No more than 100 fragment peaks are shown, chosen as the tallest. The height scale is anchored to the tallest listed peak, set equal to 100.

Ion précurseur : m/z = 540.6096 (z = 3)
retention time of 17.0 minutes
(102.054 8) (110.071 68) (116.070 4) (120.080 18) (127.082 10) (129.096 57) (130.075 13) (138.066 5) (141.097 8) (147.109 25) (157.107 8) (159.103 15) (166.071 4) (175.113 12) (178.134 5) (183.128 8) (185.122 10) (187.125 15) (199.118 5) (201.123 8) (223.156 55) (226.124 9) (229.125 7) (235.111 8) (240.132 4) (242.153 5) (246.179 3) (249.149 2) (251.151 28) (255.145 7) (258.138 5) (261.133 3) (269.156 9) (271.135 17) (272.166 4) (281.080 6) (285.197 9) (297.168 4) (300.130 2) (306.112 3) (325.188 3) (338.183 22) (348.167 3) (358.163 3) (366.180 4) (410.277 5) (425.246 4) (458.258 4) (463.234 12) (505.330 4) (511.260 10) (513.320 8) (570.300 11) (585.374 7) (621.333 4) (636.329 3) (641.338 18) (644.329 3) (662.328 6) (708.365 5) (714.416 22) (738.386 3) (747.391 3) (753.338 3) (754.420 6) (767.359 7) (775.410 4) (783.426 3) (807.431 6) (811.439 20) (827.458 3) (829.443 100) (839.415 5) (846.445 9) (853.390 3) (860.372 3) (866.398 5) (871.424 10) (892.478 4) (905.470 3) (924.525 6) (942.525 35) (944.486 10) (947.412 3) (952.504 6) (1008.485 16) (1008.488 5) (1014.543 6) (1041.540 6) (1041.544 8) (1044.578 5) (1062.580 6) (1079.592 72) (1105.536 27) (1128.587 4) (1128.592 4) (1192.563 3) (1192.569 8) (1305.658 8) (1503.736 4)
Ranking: {"AGSVISPHYDSM(+15.99)LVK": 0.75}
Precursor neutral mass: 1618.807 Da
Peaks accounted for: Imm-H (110.071) | y2 (246.179) | y5++ (297.168) | y11-H2O++ (644.329) | y6 (708.365) | y7-CH4SO (807.431) | y7 (871.424) | y8-CH4SO (944.486) | y8 (1008.485) | y9-CH4SO (1041.540) | y9 (1105.536) | y10 (1192.569) | y11 (1305.658)

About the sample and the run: The proteins had been digested by trypsin.